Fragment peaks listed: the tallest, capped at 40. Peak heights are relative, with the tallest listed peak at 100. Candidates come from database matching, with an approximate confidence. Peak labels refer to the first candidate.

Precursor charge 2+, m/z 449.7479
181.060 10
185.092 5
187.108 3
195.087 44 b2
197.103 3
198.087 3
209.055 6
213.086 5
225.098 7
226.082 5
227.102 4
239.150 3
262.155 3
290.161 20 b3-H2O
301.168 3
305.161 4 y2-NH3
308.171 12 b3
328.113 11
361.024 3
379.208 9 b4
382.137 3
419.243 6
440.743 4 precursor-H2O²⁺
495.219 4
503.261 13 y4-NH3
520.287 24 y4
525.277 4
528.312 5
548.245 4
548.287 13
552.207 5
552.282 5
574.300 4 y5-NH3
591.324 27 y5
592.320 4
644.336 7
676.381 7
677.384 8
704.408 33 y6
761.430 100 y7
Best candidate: HGLAPTFR - secure, 99%
Explained intensity: 66%
Cleavages seen: 4 of 7
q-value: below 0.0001
Taxon: Chlorobaculum tepidum

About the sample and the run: Organism: Chlorobaculum tepidum TLS. Sample details: material: whole cell lysate; time: 40 hours post incubation. Protein digestion was performed with trypsin. Fragmentation was carried out by HCD.